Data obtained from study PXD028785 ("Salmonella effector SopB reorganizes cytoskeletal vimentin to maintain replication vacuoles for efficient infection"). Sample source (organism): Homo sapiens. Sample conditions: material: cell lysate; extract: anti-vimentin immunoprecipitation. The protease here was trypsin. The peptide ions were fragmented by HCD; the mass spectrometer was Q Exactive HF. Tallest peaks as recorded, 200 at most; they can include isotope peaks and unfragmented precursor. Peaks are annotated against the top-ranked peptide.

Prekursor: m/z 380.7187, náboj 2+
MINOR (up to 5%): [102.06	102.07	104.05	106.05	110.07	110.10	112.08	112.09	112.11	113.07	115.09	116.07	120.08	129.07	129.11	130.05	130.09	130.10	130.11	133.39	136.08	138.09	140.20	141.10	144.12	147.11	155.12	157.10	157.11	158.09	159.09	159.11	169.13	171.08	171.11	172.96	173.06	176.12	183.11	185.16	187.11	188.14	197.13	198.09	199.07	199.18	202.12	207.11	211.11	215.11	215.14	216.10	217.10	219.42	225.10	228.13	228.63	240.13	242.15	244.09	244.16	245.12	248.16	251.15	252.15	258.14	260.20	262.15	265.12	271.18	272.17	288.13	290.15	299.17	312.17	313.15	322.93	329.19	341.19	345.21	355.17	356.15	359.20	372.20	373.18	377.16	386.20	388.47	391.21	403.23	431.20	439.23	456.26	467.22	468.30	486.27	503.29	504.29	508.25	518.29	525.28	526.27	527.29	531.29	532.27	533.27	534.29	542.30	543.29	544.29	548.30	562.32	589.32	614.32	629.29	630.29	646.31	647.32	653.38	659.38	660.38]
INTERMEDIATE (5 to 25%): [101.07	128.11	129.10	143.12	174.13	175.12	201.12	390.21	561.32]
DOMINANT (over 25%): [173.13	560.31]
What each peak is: 101.07 [imm. Q], 102.07 [imm. Q 13C], 112.09 [imm. R-NH3], 129.10 [int(VG-CO)], 143.12 [int(GL-CO)], 144.12 [int(GL-CO) 13C], 157.10 [int(VG)], 157.11 [y1-H2O], 158.09 [y1-NH3], 171.11 [int(GL)], 173.13 [a2], 174.13 [a2 13C], 175.12 [y1], 176.12 [y1 13C], 183.11 [b2-H2O], 198.09 [int(QS-H2O)], 201.12 [b2], 202.12 [b2 13C], 216.10 [int(QS)], 240.13 [b3-H2O], 242.15 [int(LQ)], 245.12 [y2-NH3], 258.14 [b3], 262.15 [y2], 299.17 [int(GLQ)], 372.20 [y3-H2O], 373.18 [y3-NH3], 386.20 [int(GLQS)], 390.21 [y3], 391.21 [y3 13C], 503.29 [y4], 504.29 [y4 13C], 542.30 [y5-H2O], 543.29 [y5-NH3], 544.29 [y5-NH3 13C], 560.31 [y5], 561.32 [y5 13C], 562.32 [y5 13C2], 659.38 [y6], 660.38 [y6 13C]
Assignment: TVGLQSR, 99%
Error: -1.4 ppm; Intensity explained: 81%; Protein: Very-long-chain 3-oxoacyl-CoA reductase (HSD17B12, Q53GQ0); Protein positions: 262-268; Species: Homo sapiens; Precursor neutral mass: 759.423 Da; Order not shown by the fragments: none